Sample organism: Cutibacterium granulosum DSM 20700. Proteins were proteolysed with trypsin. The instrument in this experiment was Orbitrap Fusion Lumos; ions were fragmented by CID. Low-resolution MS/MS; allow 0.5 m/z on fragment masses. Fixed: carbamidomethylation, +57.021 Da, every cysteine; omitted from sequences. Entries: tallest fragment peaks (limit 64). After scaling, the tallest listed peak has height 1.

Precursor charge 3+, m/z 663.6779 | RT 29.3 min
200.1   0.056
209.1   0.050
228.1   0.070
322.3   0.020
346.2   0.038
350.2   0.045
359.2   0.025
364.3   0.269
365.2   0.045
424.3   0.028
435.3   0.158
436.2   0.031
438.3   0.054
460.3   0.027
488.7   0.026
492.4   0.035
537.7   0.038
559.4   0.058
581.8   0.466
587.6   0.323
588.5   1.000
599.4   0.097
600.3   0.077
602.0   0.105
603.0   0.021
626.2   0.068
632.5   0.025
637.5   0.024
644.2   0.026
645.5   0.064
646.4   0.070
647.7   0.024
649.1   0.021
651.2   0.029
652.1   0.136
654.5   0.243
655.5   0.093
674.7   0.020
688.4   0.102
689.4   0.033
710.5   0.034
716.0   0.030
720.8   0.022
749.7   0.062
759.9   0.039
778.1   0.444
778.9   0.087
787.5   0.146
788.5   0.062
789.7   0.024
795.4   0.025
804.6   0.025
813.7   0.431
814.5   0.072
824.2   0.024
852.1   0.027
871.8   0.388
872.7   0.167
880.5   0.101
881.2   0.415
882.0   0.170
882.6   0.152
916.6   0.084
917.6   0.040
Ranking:
* ILHAGGDQSGHEVEVTLAR, 99%
Calculated monoisotopic mass: 1988.0076 Da
Matched intensity: 52%
Bonds covered: 11 of 18
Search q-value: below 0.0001
Organism: Cutibacterium granulosum
Observed mass: 1988.012 Da
Stretches of unproven order: G6-Q8, S9-H11, L17-R19
Ion assignments: 588.5 -> y17³⁺ | 778.1 -> y15²⁺ | 813.7 -> y16²⁺ | 364.3 -> b3 | 654.5 -> y12-H2O²⁺ | 882.0 -> y17²⁺ | 435.3 -> b4 | 787.5 -> y7 | 602.0 -> b12²⁺ | 688.4 -> y6 | 599.4 -> y11²⁺ | 916.6 -> y8 | 646.4 -> b7-H2O | 228.1 -> y2-H2O | 788.5 -> y7 iso1 | 559.4 -> y5 | 365.2 -> b3 iso1 | 917.6 -> y8 iso1 | 492.4 -> b5 | 689.4 -> y6 iso1 | 436.2 -> b4 iso1 | 716.0 -> b14²⁺ | 460.3 -> y4 | 359.2 -> y3